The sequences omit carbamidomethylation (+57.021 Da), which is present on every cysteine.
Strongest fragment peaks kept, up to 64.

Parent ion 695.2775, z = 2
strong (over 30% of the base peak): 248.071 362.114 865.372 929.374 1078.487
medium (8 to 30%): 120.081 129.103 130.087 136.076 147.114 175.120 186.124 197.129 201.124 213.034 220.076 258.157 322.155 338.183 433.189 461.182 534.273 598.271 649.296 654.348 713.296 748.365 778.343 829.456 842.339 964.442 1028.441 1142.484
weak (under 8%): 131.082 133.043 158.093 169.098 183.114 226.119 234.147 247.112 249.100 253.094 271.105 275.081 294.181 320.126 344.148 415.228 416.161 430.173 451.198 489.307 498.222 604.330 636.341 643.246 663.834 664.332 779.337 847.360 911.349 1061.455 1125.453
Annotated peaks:
175.12: y1 +R
322.16: y2 +M[+15.9949]
451.20: y3 +E
598.27: y4 +F
713.30: y5 +D
842.34: y6 +E
929.37: y7 +S
1028.44: y8 +V
1142.48: y9 +N
248.07: b2 +SC
362.11: b3 +N
461.18: b4 +V
158.09: y1-NH3
258.16: y2-CH4SO
433.19: y3-H2O
534.27: y4-CH4SO
649.30: y5-CH4SO
778.34: y6-CH4SO
865.37: y7-CH4SO
964.44: y8-CH4SO
1078.49: y9-CH4SO
1125.45: y9-NH3
643.25: y10-NH3(2+)
220.08: a2
275.08: internal CN
120.08: immonium F
133.04: immonium C(cam)
Match: SCNVSEDFEM[+15.9949]R
ID confidence: confident, 99%
Mods: oxidation on M10; Elemental formula: C54H84N16O23S2; Monoisotopic mass: 1388.5337 Da; Precursor mass error: +4.9 ppm; Cleavages seen: 9 of 10; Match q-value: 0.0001; Order taken from the database: S1-C2

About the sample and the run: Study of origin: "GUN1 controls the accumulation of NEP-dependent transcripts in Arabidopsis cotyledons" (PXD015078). Species of origin: Arabidopsis thaliana. Conditions of this sample: strain: Col-0; genotype: wild type; material: seedlings (cotyledons); treatment: none (no lincomycin); time: 6 days after sowing; extract: soluble protein fraction. The proteins were cleaved with trypsin. Spectra were acquired on Q Exactive.